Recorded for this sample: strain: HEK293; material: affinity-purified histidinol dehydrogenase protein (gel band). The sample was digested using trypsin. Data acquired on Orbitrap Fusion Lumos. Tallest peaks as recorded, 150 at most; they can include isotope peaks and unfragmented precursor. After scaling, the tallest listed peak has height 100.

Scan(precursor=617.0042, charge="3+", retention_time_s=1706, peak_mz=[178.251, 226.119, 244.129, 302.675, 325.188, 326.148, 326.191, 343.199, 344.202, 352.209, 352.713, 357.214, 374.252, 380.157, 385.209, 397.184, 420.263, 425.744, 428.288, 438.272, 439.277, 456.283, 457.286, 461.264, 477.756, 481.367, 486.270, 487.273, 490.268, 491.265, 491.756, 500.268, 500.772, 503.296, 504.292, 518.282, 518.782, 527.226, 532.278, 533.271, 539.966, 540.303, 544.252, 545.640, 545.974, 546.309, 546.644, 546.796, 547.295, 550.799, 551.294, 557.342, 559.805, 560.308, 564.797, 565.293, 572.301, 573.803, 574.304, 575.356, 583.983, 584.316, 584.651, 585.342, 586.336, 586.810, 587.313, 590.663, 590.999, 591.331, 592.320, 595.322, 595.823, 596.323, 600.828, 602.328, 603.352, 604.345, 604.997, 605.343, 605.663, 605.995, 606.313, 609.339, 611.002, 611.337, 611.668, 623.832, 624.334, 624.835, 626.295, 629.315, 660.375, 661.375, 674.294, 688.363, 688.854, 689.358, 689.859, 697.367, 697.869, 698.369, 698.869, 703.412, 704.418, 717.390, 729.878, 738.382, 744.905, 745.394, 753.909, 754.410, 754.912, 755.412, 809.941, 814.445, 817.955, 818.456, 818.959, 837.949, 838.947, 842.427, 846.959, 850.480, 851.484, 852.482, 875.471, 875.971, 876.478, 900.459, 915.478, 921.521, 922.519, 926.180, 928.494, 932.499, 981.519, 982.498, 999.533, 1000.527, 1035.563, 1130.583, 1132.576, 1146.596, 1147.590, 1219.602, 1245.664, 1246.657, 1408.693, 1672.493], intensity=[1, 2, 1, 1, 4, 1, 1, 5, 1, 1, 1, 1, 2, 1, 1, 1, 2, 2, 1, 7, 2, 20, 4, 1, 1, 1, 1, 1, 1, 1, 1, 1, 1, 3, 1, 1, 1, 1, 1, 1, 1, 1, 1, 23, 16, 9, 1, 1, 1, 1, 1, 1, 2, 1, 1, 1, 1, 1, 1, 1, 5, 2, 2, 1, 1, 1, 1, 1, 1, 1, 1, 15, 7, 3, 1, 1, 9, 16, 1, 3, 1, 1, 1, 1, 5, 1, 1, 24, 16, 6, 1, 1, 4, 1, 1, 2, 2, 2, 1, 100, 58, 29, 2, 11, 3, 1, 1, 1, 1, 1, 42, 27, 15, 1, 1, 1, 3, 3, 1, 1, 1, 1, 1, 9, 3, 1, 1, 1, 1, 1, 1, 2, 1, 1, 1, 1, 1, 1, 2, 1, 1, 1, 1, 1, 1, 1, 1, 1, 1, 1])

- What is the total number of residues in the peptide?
  Length: 17 residues.

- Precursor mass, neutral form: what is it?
  Take the m/z, subtract 1.00728, multiply what remains by 3, and you get 1847.991 Da.

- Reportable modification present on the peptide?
  None to report.

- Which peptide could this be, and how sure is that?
  VDKIFGPGNAFVTEAKR [99%]

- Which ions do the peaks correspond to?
  244.129 int DK
302.675 y(5)++
325.188 b(3)-H2O
326.148 int GPGN
326.191 b(3)-H2O 13C
343.199 b(3)
344.202 b(3) 13C
352.209 y(6)++
352.713 y(6)++ 13C
357.214 int DKI
374.252 y(3)
425.744 y(7)++
428.288 a(4)
438.272 b(4)-H2O
439.277 b(4)-H2O 13C
456.283 b(4)
457.286 b(4) 13C
461.264 y(8)++
486.270 y(4)-NH3
487.273 y(4)-NH3 13C
491.265 b(10)-H2O++
491.756 b(10)-NH3++
500.268 b(10)++
500.772 b(10)++ 13C
503.296 y(4)
504.292 y(4) 13C
518.282 y(9)++
518.782 y(9)++ 13C
545.640 y(15)+++
545.974 y(15)+++ 13C
546.309 y(15)+++ 13C2
546.644 y(15)+++ 13C3
546.796 y(10)++
547.295 y(10)++ 13C
564.797 b(11)-H2O++
565.293 b(11)-NH3++
573.803 b(11)++
574.304 b(11)++ 13C
575.356 a(5)
583.983 y(16)+++
584.316 y(16)+++ 13C
584.651 y(16)+++ 13C2
585.342 b(5)-H2O
586.336 b(5)-H2O 13C
586.810 y(11)-NH3++
587.313 y(11)-NH3++ 13C
595.322 y(11)++
595.823 y(11)++ 13C
596.323 y(11)++ 13C2
603.352 b(5)
604.345 y(5)
605.343 y(5) 13C
611.002 parent-H2O+++
611.337 parent-H2O+++ 13C
611.668 parent-H2O+++ 13C2
623.832 y(12)++
624.334 y(12)++ 13C
624.835 y(12)++ 13C2
660.375 b(6)
661.375 b(6) 13C
688.363 y(13)-H2O++
688.854 y(13)-NH3++
689.358 y(13)-NH3++ 13C
689.859 y(13)-NH3++ 13C2
697.367 y(13)++
697.869 y(13)++ 13C
698.369 y(13)++ 13C2
698.869 y(13)++ 13C3
703.412 y(6)
704.418 y(6) 13C
738.382 b(14)++
744.905 y(14)-H2O++
745.394 y(14)-NH3++
753.909 y(14)++
754.410 y(14)++ 13C
754.912 y(14)++ 13C2
755.412 y(14)++ 13C3
814.445 b(8)
817.955 y(15)++
818.456 y(15)++ 13C
818.959 y(15)++ 13C2
837.949 b(16)++
850.480 y(7)
851.484 y(7) 13C
852.482 y(7) 13C2
875.471 y(16)++
875.971 y(16)++ 13C
876.478 y(16)++ 13C2
921.521 y(8)
922.519 y(8) 13C
928.494 b(9)
981.519 b(10)-H2O
982.498 b(10)-NH3
999.533 b(10)
1000.527 b(10) 13C
1035.563 y(9)
1146.596 b(11)
1147.590 b(11) 13C
1245.664 b(12)
1246.657 y(12)
Probable second peptide in the scan: VSAEEIAAASER, charge 2, m/z 616.81; its peaks: y(5) 533.271, b(6) 629.315, y(7) 717.390, b(9) 842.427